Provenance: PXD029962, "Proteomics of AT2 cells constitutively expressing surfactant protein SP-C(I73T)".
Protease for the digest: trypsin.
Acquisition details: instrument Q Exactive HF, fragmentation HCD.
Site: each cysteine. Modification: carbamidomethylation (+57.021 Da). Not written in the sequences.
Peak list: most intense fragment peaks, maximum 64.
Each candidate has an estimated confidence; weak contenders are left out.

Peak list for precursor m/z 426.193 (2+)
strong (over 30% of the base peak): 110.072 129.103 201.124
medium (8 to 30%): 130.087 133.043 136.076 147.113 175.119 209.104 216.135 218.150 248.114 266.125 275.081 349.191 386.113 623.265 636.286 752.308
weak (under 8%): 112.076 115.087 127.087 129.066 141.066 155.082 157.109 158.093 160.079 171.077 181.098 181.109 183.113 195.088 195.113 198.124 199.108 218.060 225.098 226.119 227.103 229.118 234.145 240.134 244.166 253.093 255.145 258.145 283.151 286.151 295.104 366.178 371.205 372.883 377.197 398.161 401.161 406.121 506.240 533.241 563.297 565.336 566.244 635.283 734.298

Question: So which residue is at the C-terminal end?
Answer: Lysine, written K.

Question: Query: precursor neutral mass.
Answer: 850.371 Da, obtained as 2 × (m/z − 1.00728).

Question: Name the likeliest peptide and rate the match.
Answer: VEGGCMAK
ID confidence: 99%

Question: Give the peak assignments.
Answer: y1-H2O 129.103; y1-NH3 130.087; imm. C(cam) 133.043; y1 147.113; a2 201.124; y2 218.150; b2 229.118; a3 258.145; int(GGC) 275.081; y3 349.191; int(GGCM) 406.121; y5 566.244; y6 623.265; y7-H2O 734.298; y7 752.308

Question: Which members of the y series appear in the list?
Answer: y1, y2, y3, y5, y6 and y7.

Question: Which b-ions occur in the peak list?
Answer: b2.